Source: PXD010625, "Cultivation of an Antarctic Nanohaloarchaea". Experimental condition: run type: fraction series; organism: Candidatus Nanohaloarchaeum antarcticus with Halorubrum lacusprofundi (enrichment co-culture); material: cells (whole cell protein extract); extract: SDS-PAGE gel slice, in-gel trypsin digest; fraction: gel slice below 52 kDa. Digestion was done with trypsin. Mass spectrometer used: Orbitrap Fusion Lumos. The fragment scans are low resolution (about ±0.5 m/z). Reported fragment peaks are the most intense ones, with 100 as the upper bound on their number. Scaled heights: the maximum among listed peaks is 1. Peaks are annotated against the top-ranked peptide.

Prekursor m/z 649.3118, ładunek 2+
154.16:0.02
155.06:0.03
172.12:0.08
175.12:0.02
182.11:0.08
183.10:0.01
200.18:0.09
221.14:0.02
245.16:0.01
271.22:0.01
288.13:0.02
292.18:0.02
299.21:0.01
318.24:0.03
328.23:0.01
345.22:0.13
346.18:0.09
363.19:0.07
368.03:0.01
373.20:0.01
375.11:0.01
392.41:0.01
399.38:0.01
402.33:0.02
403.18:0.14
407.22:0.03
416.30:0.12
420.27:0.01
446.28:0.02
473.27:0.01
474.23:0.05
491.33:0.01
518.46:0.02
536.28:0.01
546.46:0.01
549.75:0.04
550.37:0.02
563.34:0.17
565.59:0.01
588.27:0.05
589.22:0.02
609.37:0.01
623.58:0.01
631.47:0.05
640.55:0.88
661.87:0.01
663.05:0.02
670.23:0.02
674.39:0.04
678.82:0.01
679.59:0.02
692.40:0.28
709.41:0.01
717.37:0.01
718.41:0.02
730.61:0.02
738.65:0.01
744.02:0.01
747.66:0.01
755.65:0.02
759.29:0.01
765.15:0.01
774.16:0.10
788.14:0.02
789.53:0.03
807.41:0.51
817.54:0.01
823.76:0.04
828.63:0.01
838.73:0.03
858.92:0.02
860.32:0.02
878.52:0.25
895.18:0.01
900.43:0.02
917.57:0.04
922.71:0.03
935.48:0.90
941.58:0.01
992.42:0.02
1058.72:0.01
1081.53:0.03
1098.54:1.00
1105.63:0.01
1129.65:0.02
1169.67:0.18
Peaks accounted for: 175.12 -> y1, 416.30 -> y4, 563.34 -> y5, 692.40 -> y6, 807.41 -> y7, 878.52 -> y8, 935.48 -> y9, 1098.54 -> y10, 549.75 -> y10(2+), 1169.67 -> y11, 200.18 -> b2, 363.19 -> b3, 674.39 -> y6-H2O, 789.53 -> y7-H2O, 917.57 -> y9-H2O, 1081.53 -> y10-NH3, 182.11 -> b2-H2O, 402.33 -> b4-H2O, 403.18 -> b4-NH3, 474.23 -> b5-NH3, 588.27 -> b6-H2O, 718.41 -> b7-NH3, 992.42 -> b10-H2O, 172.12 -> a2, 345.22 -> y3 or b3-H2O, 640.55 -> prec-H2O(2+)
Peptide call: QAYGADEFAGLR
How sure: secure
Molecular formula: C57H84N16O19; Monoisotopic mass: 1296.6099 Da; Mass error: -0.6 ppm; Intensity explained: 82%; Bonds covered: 9 of 11; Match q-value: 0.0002; Observed mass: 1296.609 Da